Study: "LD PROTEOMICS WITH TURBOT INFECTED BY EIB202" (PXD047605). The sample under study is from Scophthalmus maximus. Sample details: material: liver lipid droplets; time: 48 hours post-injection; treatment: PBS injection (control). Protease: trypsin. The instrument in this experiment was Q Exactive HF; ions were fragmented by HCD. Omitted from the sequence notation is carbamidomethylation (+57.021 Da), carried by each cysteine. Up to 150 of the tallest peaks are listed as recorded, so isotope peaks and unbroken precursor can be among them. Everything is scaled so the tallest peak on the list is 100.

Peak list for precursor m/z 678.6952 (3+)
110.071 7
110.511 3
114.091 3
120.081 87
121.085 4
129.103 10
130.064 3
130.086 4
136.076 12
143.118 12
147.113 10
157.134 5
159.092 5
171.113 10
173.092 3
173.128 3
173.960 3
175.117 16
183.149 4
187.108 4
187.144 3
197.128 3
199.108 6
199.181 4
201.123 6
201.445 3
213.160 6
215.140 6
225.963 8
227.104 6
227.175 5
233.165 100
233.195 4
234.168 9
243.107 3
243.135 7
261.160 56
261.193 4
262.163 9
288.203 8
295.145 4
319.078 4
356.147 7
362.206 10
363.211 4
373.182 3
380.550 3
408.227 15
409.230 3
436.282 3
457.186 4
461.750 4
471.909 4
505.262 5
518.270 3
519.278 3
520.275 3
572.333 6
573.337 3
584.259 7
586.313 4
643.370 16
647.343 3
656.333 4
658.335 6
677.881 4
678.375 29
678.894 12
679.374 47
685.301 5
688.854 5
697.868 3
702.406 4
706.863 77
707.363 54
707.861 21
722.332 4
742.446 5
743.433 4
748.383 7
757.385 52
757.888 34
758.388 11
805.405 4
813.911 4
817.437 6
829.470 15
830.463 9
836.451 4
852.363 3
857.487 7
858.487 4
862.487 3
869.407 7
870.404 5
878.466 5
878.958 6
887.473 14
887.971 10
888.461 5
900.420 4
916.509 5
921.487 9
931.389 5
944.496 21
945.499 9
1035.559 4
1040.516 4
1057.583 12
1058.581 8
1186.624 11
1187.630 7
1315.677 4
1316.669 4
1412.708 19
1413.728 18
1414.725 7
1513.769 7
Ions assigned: 110.071 [immonium H] | 120.081 [immonium F] | 121.085 [immonium F M+1] | 143.118 [internal-VA-CO] | 171.113 [internal-VA] | 175.117 [y1] | 187.108 [internal-SV] | 187.144 [internal-IT-CO] | 197.128 [internal-IT-H2O] | 199.108 [internal-TP] | 215.140 [internal-IT] | 227.104 [internal-PE] | 233.165 [a2] | 234.168 [a2 M+1] | 243.135 [internal-EL] | 261.160 [b2] | 262.163 [b2 M+1] | 288.203 [y2] | 356.147 [internal-PEE] | 362.206 [internal-FIT] | 363.211 [internal-FIT M+1] | 408.227 [b3] | 409.230 [b3 M+1] | 572.333 [y4] | 573.337 [y4 M+1] | 584.259 [internal-PEELD] | 643.370 [y5] | 658.335 [y11²⁺] | 697.868 [y12-H2O²⁺] | 706.863 [y12²⁺] | 707.363 [y12²⁺ M+1] | 707.861 [y12²⁺ M+2] | 742.446 [y6] | 748.383 [y13-H2O²⁺] | 757.385 [y13²⁺] | 757.888 [y13²⁺ M+1] | 758.388 [y13²⁺ M+2] | 805.405 [y14-NH3²⁺] | 829.470 [y7] | 878.466 [y15-H2O²⁺] | 878.958 [y15-NH3²⁺] | 887.473 [y15²⁺] | 887.971 [y15²⁺ M+1] | 921.487 [b16-H2O²⁺] | 944.496 [y8] | 945.499 [y8 M+1] | 1057.583 [y9] | 1058.581 [y9 M+1] | 1186.624 [y10] | 1187.630 [y10 M+1] | 1315.677 [y11] | 1316.669 [y11 M+1] | 1412.708 [y12] | 1513.769 [y13]
Top candidate: FIFITPEELDSVAHFIR
Estimated confidence: 99%
Modified residues: none | Matched intensity: 69% | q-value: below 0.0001